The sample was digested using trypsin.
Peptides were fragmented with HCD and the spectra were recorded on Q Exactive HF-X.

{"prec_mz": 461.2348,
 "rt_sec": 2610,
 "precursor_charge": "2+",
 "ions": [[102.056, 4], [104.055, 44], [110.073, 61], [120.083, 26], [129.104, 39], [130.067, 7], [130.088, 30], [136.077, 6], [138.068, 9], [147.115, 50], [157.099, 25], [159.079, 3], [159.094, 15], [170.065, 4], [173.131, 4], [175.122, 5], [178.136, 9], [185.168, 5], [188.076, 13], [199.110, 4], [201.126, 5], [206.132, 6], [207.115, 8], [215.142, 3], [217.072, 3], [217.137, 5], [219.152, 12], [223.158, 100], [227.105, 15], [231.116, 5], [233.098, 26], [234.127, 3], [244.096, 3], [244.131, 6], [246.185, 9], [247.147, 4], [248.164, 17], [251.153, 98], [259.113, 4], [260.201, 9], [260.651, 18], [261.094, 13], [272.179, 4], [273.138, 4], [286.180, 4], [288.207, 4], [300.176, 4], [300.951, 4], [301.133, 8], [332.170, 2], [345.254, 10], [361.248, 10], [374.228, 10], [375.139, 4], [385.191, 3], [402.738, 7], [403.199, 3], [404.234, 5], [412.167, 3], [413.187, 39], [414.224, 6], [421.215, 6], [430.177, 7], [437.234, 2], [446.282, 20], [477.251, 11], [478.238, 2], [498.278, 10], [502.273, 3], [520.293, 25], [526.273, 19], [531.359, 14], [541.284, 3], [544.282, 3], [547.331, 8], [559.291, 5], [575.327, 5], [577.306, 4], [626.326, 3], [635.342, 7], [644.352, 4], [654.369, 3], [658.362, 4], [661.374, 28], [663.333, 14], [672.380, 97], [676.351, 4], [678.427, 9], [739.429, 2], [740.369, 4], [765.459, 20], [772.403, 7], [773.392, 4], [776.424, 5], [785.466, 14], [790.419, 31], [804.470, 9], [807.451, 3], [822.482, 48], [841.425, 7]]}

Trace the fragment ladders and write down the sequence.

The precursor is at m/z 461.2348, its charge is 2+, and its neutral mass is 920.455 Da.

Reading from the C-terminal end, the y series starts at water plus a proton (19.018):
y1 147.115: +128.097 = K
y2 248.164: +101.049 = T
y3 361.248: +113.084 = L/I
y4 547.331: +186.083 = W
y5 661.374: +114.043 = N
y6 790.419: +129.045 = E
From the last y ion to the intact peptide (MH+): 131.04 = M

b series, read from the N-terminus, beginning at a proton (1.007):
b2 261.094: +260.087 = perhaps E + M (order unknown)
b3 375.139: +114.045 = N

MENWLTK matches; calculated mass 920.443 Da. Caveat: nothing in these steps tells L from I.

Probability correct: 0.99
Fragment matches: y1 = 147.12, imm M = 104.06, y1-H2O = 129.10, y6 = 790.42, y1-NH3 = 130.09, y5 = 661.37, a2 = 233.10, y2 = 248.16, imm W = 159.09, b2 = 261.09, y3 = 361.25, y4 = 547.33, internal ENW = 430.18, y6-H2O = 772.40, y5-NH3 = 644.35, b3 = 375.14, y6-NH3 = 773.39, imm E = 102.06, internal ENW-H2O = 412.17
Further peaks fit a co-eluting peptide: HLPEWLK, 2+, precursor 461.77. Ions: b2 = 251.15, y2 = 260.20, y3 = 446.28, b4 = 477.25, y4 = 575.33, b5 = 663.33, y5 = 672.38, b6 = 776.42, y6 = 785.47